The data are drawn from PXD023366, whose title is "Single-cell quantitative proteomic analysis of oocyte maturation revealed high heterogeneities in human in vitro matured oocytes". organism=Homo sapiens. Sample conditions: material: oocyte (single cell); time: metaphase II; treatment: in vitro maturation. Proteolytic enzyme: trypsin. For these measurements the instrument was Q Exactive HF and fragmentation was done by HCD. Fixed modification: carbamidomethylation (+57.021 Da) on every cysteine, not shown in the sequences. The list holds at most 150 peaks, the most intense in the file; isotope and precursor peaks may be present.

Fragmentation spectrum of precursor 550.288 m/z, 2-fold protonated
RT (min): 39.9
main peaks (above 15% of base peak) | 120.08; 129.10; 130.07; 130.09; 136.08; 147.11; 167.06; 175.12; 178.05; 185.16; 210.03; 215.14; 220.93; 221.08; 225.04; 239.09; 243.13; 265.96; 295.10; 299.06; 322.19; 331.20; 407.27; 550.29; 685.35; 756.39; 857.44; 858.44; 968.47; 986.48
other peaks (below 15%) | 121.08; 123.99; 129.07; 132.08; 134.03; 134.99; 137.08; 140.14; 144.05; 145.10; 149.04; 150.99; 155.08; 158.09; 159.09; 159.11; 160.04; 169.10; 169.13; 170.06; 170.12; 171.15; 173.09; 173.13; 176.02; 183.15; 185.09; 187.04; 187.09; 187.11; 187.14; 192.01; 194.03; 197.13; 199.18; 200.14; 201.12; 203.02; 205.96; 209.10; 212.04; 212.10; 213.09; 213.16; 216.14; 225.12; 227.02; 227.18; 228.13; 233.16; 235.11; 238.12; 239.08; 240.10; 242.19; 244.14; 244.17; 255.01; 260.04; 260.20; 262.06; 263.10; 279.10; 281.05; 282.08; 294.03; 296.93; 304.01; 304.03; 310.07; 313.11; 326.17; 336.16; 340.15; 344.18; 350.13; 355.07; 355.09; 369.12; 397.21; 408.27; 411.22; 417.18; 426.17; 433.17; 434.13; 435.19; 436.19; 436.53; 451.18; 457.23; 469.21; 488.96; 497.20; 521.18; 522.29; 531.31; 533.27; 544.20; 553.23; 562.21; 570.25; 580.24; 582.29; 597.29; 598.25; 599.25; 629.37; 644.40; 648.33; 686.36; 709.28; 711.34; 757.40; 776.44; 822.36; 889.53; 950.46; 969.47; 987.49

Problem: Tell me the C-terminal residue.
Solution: Lysine (K).

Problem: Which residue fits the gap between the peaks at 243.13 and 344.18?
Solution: The spacing comes out at 101.05. That corresponds to threonine (T), residue mass 101.05.

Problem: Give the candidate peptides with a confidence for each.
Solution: IETAYDFIK
Certainty: confident, 99%

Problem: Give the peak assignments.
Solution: 147.11 y1; 260.20 y2; 407.27 y3; 522.29 y4; 685.35 y5; 756.39 y6; 857.44 y7; 986.48 y8; 243.13 b2; 344.18 b3; 129.10 y1-H2O; 130.09 y1-NH3; 242.19 y2-H2O; 968.47 y8-H2O; 225.12 b2-H2O; 326.17 b3-H2O; 397.21 b4-H2O; 822.36 b7-H2O; 215.14 a2; 550.29 precursor++; 336.16 int. TAY; 350.13 int. AYD; 426.17 int. YDF; 451.18 int. TAYD; 497.20 int. AYDF; 120.08 imm(F); 136.08 imm(Y); 121.08 imm(F) isotope; 137.08 imm(Y) isotope; 216.14 a2 isotope; 244.14 b2 isotope; 408.27 y3 isotope; 686.36 y5 isotope; 757.40 y6 isotope; 858.44 y7 isotope; 969.47 y8-H2O isotope; 987.49 y8 isotope

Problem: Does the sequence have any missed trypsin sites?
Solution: No missed sites.

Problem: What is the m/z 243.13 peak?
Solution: m/z 243.13 is assigned as b2, that is, the first 2 residues (IE), charge 1+.

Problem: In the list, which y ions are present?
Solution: y1, y2, y3, y4, y5, y6, y7 and y8.